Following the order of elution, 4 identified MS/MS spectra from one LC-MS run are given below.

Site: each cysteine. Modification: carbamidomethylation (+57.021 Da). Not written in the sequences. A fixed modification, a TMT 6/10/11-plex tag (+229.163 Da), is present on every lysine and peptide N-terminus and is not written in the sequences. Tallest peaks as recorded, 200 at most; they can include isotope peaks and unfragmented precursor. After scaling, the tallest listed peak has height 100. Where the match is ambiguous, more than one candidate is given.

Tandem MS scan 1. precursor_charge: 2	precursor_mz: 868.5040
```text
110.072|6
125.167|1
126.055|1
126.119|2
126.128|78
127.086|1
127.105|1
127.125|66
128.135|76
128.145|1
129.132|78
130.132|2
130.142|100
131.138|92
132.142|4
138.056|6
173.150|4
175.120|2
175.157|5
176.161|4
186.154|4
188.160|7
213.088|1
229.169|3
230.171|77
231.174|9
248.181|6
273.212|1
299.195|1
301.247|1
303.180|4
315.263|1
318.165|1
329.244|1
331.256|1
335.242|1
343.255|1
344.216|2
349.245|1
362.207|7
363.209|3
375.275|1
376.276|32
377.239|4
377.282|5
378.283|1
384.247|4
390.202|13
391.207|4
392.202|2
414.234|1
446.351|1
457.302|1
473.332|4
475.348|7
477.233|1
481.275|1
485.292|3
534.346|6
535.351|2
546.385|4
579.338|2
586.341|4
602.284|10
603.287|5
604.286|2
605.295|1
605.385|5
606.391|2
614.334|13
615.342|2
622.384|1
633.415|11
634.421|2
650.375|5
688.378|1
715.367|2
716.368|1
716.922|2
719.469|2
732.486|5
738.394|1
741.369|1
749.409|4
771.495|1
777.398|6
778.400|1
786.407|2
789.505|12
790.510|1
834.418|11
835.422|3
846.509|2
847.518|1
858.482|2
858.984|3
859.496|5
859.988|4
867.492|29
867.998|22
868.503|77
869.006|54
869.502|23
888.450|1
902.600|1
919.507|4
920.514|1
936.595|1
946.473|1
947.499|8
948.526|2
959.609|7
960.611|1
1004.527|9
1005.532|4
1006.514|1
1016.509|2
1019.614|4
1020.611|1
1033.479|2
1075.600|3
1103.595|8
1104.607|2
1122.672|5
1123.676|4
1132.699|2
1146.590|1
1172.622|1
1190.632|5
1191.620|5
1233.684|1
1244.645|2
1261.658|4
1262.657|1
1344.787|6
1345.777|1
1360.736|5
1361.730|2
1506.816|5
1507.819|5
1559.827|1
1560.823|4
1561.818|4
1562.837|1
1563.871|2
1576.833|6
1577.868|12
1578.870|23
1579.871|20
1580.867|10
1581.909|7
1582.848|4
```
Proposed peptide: PGTEYGIGVSAVK 0.99
Mass error: +0.7 ppm
Bonds covered: 11 of 12
Protein's organism: Homo sapiens
Residues whose order the peaks leave open: P1-G2
Peaks accounted for:
tag reporter: 126.119
tag reporter: 126.128
tag reporter: 127.125
tag reporter: 128.135
tag reporter: 129.132
tag reporter: 130.132
tag reporter: 130.142
tag reporter: 131.138
tag reporter isotope: 132.142
whole tag: 230.171
whole tag isotope: 231.174
y(1): 376.276
y(1) isotope: 377.282
y(1) 2nd isotope: 378.283
b(2): 384.247
a(3): 457.302
y(2): 475.348
b(3): 485.292
y(3): 546.385
a(4): 586.341
b(4): 614.334
b(4) isotope: 615.342
y(4): 633.415
y(4) isotope: 634.421
y(5): 732.486
a(5): 749.409
y(6)-H2O: 771.495
b(5): 777.398
b(5) isotope: 778.400
y(6): 789.505
y(6) isotope: 790.510
b(6): 834.418
b(6) isotope: 835.422
p-H2O²⁺: 859.496
p²⁺: 868.503
p²⁺ isotope: 869.006
p²⁺ 2nd isotope: 869.502
y(7): 902.600
a(7): 919.507
a(7) isotope: 920.514
b(7): 947.499
y(8): 959.609
y(8) isotope: 960.611
b(8): 1004.527
b(8) isotope: 1005.532
a(9): 1075.600
b(9): 1103.595
b(9) isotope: 1104.607
y(9): 1122.672
y(9) isotope: 1123.676
b(10)-H2O: 1172.622
b(10): 1190.632
b(11): 1261.658
b(11) isotope: 1262.657
b(12): 1360.736
b(12) isotope: 1361.730

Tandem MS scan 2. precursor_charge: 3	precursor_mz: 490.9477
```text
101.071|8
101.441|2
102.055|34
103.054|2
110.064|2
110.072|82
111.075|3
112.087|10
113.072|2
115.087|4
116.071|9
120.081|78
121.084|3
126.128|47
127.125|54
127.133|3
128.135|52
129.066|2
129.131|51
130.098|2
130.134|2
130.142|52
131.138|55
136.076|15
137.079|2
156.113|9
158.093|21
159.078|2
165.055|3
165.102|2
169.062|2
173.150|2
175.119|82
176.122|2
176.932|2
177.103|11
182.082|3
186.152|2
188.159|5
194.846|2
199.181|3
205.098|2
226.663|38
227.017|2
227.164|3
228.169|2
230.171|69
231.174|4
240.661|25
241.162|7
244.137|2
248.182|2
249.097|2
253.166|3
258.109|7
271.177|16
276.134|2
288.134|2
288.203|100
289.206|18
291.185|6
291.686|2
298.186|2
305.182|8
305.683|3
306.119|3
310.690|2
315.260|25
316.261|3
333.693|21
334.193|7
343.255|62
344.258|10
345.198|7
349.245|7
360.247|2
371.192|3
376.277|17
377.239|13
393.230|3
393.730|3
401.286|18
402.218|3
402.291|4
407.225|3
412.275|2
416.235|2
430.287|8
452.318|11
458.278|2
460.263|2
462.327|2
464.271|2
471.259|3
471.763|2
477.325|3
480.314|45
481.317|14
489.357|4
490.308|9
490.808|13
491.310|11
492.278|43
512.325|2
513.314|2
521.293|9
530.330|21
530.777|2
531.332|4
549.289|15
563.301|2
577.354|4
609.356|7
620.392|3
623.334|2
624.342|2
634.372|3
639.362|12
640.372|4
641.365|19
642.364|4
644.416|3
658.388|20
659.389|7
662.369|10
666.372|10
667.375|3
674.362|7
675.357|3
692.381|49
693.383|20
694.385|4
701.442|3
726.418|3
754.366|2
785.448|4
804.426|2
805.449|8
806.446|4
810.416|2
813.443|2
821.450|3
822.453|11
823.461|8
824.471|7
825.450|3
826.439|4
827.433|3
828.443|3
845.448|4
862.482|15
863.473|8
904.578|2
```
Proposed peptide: IHEGFQELLR 0.99
Mass error: +1.3 ppm
Bonds covered: 9 of 9
Protein's organism: Homo sapiens
Residues whose order the peaks leave open: none
Peaks accounted for:
imm. Q: 101.071
imm. E: 102.055
imm. H: 110.072
imm. H isotope: 111.075
imm. R-NH3: 112.087
imm. F: 120.081
imm. F isotope: 121.084
tag reporter: 126.128
tag reporter: 127.125
tag reporter: 127.133
tag reporter: 128.135
tag reporter: 129.131
tag reporter: 130.134
tag reporter: 130.142
tag reporter: 131.138
y(1)-NH3: 158.093
y(1): 175.119
y(1) isotope: 176.122
GF-CO internal: 177.103
GF internal: 205.098
whole tag: 230.171
whole tag isotope: 231.174
b(2)²⁺: 240.661
b(2)²⁺ isotope: 241.162
QE internal: 258.109
y(2)-NH3: 271.177
FQ internal: 276.134
y(2): 288.203
y(2) isotope: 289.206
b(3)²⁺: 305.182
b(3)²⁺ isotope: 305.683
a(1): 315.260
a(1) isotope: 316.261
b(4)²⁺: 333.693
b(4)²⁺ isotope: 334.193
b(1): 343.255
b(1) isotope: 344.258
QEL internal: 371.192
y(3): 401.286
y(3) isotope: 402.291
b(5)²⁺: 407.225
a(2): 452.318
b(6)²⁺: 471.259
b(6)²⁺ isotope: 471.763
b(2): 480.314
b(2) isotope: 481.317
y(4)-H2O: 512.325
y(4): 530.330
y(4) isotope: 531.332
b(3): 609.356
y(5)-NH3: 641.365
y(5)-NH3 isotope: 642.364
y(5): 658.388
y(5) isotope: 659.389
b(4): 666.372
b(4) isotope: 667.375
a(5): 785.448
b(5): 813.443
y(7)-NH3: 845.448
y(7): 862.482

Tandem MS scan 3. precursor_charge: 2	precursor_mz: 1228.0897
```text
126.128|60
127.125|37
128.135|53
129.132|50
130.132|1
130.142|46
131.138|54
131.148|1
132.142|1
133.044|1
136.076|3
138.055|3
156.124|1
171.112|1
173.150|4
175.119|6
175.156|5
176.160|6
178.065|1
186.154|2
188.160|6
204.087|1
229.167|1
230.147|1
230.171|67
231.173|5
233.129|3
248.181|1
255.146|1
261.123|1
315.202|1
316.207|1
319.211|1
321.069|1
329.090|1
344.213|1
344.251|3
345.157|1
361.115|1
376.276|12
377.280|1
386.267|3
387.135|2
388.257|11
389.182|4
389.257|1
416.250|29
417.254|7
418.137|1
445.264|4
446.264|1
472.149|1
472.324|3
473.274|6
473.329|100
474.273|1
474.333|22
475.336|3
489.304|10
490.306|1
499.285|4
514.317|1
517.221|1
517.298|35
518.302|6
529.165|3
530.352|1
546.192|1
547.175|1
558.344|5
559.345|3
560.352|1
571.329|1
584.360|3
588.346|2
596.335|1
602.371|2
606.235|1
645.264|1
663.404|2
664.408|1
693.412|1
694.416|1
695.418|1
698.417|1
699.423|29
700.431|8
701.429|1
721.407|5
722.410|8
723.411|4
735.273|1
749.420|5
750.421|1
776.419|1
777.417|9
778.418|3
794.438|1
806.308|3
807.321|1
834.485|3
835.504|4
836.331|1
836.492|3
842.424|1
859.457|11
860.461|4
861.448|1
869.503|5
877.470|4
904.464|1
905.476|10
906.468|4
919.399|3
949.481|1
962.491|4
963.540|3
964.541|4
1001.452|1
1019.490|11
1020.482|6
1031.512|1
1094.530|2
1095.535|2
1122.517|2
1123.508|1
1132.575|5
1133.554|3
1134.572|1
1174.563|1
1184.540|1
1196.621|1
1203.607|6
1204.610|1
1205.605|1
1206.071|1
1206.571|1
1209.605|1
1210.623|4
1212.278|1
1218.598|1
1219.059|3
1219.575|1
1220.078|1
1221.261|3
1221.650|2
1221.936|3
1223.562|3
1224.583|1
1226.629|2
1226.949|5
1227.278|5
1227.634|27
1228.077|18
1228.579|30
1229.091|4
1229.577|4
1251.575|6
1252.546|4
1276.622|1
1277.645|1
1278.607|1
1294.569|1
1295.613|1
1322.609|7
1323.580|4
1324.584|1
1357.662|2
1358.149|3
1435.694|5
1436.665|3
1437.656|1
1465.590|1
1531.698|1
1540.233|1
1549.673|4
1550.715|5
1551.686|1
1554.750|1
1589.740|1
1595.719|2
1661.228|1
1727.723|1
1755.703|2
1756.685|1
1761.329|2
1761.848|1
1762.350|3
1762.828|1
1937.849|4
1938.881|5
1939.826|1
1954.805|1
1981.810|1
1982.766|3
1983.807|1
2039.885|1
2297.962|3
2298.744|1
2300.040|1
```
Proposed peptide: WTPYQGCEALCCPEPK as its M+1 isotope 0.99
Bonds covered: 14 of 15
Protein's organism: Homo sapiens
Residues whose order the peaks leave open: P3-Y4
Peaks accounted for:
tag reporter: 126.128
tag reporter: 127.125
tag reporter: 128.135
tag reporter: 129.132
tag reporter: 130.132
tag reporter: 130.142
tag reporter: 131.138
tag reporter: 131.148
tag reporter isotope: 132.142
imm. C(cam): 133.044
imm. Y: 136.076
whole tag: 230.171
whole tag isotope: 231.173
PY-CO internal: 233.129
PY internal: 261.123
CC internal: 321.069
ALC internal: 345.157
CEA internal: 361.115
y(1): 376.276
y(1) isotope: 377.280
CPE internal: 387.135
a(1): 388.257
PYQ internal: 389.182
a(1) isotope: 389.257
b(1): 416.250
b(1) isotope: 417.254
GCEA internal: 418.137
y(2): 473.329
y(2) isotope: 474.333
y(2) 2nd isotope: 475.336
a(2): 489.304
a(2) isotope: 490.306
b(2)-H2O: 499.285
b(2): 517.298
b(2) isotope: 518.302
y(3)-H2O: 584.360
b(3)-H2O: 596.335
y(3): 602.371
PYQGC internal: 606.235
y(4): 699.423
y(4) isotope: 700.431
y(4) 2nd isotope: 701.429
PYQGCE internal: 735.273
a(4): 749.420
a(4) isotope: 750.421
b(4): 777.417
b(4) isotope: 778.418
y(5)-NH3: 842.424
y(5): 859.457
y(5) isotope: 860.461
b(5): 905.476
b(6): 962.491
y(6): 1019.490
a(7): 1094.530
a(7) isotope: 1095.535
b(7): 1122.517
y(7): 1132.575
y(8): 1203.607
y(8) isotope: 1204.610
y(8) 2nd isotope: 1205.605
p-H2O²⁺: 1218.598
p-NH3²⁺: 1219.059
b(8): 1251.575
b(9): 1322.609
b(10): 1435.694
y(11)-H2O: 1531.698
b(11): 1595.719
y(14): 1937.849

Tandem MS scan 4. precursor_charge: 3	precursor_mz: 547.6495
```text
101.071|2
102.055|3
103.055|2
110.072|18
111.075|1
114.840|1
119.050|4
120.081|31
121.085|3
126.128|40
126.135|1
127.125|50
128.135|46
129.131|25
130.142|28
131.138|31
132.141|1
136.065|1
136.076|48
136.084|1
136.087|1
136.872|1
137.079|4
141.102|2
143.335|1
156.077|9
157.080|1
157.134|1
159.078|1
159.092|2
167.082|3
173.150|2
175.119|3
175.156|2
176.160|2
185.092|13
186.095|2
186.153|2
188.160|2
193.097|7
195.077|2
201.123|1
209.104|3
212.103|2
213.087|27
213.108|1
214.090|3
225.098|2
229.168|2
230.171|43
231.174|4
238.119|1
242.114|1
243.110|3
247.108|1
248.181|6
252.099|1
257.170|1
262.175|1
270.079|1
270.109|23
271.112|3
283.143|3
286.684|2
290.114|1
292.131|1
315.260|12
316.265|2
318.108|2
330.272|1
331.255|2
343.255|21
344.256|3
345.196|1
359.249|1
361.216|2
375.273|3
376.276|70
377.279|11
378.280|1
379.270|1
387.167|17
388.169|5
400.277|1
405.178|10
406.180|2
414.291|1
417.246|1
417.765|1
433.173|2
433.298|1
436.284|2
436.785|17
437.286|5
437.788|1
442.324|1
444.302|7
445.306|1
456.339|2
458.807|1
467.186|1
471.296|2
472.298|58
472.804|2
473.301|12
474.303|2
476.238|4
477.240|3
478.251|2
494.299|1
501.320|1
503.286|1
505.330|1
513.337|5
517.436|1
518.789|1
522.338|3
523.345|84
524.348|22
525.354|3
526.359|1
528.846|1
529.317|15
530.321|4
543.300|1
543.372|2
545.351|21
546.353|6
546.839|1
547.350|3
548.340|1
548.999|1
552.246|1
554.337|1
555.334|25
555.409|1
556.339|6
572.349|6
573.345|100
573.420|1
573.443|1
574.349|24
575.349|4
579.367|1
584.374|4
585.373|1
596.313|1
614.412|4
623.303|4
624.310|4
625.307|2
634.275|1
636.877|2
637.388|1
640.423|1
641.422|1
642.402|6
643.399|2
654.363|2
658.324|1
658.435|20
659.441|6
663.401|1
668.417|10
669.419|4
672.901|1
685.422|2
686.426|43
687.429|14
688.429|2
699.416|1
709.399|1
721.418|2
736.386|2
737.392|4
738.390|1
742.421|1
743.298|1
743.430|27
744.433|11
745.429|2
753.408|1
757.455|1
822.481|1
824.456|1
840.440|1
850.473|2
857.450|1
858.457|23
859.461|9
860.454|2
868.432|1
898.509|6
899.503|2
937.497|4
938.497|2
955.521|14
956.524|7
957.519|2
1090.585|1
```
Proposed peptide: IETIPN(+0.98)GYFK 0.99
Mass error: +2.4 ppm
Bonds covered: 8 of 9
Protein's organism: Homo sapiens
Residues whose order the peaks leave open: G7-Y8
Peaks accounted for:
imm. E: 102.055
imm. F: 120.081
imm. F isotope: 121.085
tag reporter: 126.128
tag reporter: 126.135
tag reporter: 127.125
tag reporter: 128.135
tag reporter: 129.131
tag reporter: 130.142
tag reporter: 131.138
tag reporter isotope: 132.141
imm. Y: 136.076
PN(+0.98)-CO internal: 185.092
PN(+0.98)-CO internal isotope: 186.095
PN(+0.98) internal: 213.087
PN(+0.98) internal isotope: 214.090
whole tag: 230.171
whole tag isotope: 231.174
y(2)²⁺: 262.175
PN(+0.98)G internal: 270.109
PN(+0.98)G internal isotope: 271.112
a(1): 315.260
a(1) isotope: 316.265
b(1): 343.255
b(1) isotope: 344.256
y(1)-NH3: 359.249
y(1): 376.276
y(1) isotope: 377.279
y(1) 2nd isotope: 378.280
PN(+0.98)GY internal: 433.173
a(2): 444.302
a(2) isotope: 445.306
b(2): 472.298
b(2) isotope: 473.301
b(2) 2nd isotope: 474.303
y(2)-H2O: 505.330
y(2): 523.345
y(2) isotope: 524.348
y(2) 2nd isotope: 525.354
y(2) 3rd isotope: 526.359
a(3): 545.351
a(3) isotope: 546.353
b(3)-H2O: 555.334
b(3)-H2O isotope: 556.339
b(3): 573.345
b(3) isotope: 574.349
b(3) 2nd isotope: 575.349
a(4): 658.435
a(4) isotope: 659.441
b(4)-H2O: 668.417
b(4)-H2O isotope: 669.419
b(4): 686.426
b(4) isotope: 687.429
b(4) 2nd isotope: 688.429
y(4): 743.430
y(4) isotope: 744.433
y(5): 858.457
y(5) isotope: 859.461
b(6): 898.509

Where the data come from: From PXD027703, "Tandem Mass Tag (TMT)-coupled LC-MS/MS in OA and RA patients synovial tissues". Derived from Homo sapiens. Sample details: run type: fraction series; material: synovial tissue; mixed groups: rheumatoid arthritis pools and osteoarthritis pools; extract: high pH reversed-phase peptide fraction. Proteins were proteolysed with trypsin. MS/MS on Q Exactive, fragmentation by HCD.